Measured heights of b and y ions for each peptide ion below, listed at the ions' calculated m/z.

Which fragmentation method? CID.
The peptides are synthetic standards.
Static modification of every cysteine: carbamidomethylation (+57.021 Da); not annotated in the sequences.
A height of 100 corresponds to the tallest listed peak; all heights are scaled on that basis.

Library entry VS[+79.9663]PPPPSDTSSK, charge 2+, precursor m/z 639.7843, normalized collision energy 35
1012.495 (9) = y10
915.442 (17) = y9
857.344 (1) = b8
818.389 (3) = y8
721.336 (2) = y7
624.284 (2) = y6
590.250 (12) = y11++
558.232 (6) = b5
537.251 (2) = y5
506.751 (100) = y10++
458.225 (2) = y9++
422.225 (3) = y4
409.698 (2) = y8++
267.074 (5) = b2

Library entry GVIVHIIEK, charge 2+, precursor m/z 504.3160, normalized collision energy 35
861.519 (12) = b8
851.535 (25) = y7
738.451 (58) = y6
732.477 (9) = b7
639.382 (66) = y5
619.393 (9) = b6
475.805 (4) = y8++
426.271 (100) = y7++
389.239 (10) = y3
369.250 (15) = b4
320.195 (11) = y5++
276.155 (7) = y2
270.181 (24) = b3
157.097 (3) = b2
147.113 (2) = y1

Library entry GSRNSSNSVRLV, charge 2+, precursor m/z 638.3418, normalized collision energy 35
975.522 (15) = y9
889.412 (12) = b9
861.479 (14) = y8
790.344 (6) = b8
774.447 (10) = y7
703.312 (5) = b7
687.415 (4) = y6
609.831 (7) = y11++
589.269 (100) = b6
579.802 (13) = b11++
573.372 (8) = y5
566.315 (12) = y10++
523.260 (45) = b10++
502.237 (3) = b5
488.265 (1) = y9++
486.340 (5) = y4
415.205 (3) = b4
387.271 (7) = y3
352.160 (1) = b7++
301.162 (4) = b3
231.170 (2) = y2

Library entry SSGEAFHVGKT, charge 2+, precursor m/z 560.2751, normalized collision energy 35
1032.511 (1) = y10
1000.485 (13) = b10
945.479 (35) = y9
888.457 (11) = y8
872.390 (60) = b9
815.368 (88) = b8
759.415 (62) = y7
716.300 (53) = b7
688.378 (63) = y6
579.241 (10) = b6
541.309 (63) = y5
516.759 (44) = y10++
500.746 (100) = b10++
473.243 (98) = y9++
444.732 (14) = y8++
436.698 (5) = b9++
432.173 (18) = b5
408.188 (3) = b8++
404.250 (44) = y4
380.211 (5) = y7++
361.135 (14) = b4
358.654 (2) = b7++
344.692 (3) = y6++
305.182 (35) = y3
271.158 (1) = y5++
248.160 (9) = y2
232.093 (4) = b3
175.071 (7) = b2